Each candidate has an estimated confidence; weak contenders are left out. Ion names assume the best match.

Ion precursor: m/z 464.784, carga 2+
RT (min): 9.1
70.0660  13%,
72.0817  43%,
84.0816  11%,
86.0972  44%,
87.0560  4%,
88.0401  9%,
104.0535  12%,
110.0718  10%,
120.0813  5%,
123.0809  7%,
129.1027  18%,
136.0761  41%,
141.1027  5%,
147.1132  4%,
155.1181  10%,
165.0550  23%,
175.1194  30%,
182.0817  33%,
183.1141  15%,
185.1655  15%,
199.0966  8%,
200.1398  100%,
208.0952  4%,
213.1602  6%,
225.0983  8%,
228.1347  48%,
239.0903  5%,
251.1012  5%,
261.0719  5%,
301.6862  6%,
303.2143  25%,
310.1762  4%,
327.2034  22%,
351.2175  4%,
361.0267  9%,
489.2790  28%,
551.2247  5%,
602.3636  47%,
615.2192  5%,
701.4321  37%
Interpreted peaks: 175.1194: y1 +R, 303.2143: y2 +K, 489.2790: y4 +GE, 602.3636: y5 +L, 301.6862: y5²⁺, 701.4321: y6 +V, 351.2175: y6²⁺, 228.1347: b2 +NL, 327.2034: b3 +V, 310.1762: b3-NH3, 87.0560: a1, 200.1398: a2, 185.1655: internal-LV-CO, 213.1602: internal-LV, 72.0817: immonium V, 84.0816: immonium K-NH3, 86.0972: immonium L/I
Assignment: NLVLGEKR
Confidence: high
Modifications: none; Share of listed intensity explained: 65%; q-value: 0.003; From protein: Peptidoglycan-associated protein (pal, A0A0K2GHI3); Residues: 187-194; Organism: Nitrospira moscoviensis; Observed mass: 927.553 Da; Cleavage: one end was not made by the enzyme

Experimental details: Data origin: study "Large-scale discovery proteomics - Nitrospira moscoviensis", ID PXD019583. The sample is from Nitrospira moscoviensis. The sample: strain: M-1; genome: NZ_CP011801.1; material: cells; medium: NOB mineral salts medium with nitrite; setting: membrane bioreactor, steady state; extract: membrane protein fraction (DDM solubilised). Peptides were generated by digestion with trypsin. Data acquired on Q Exactive.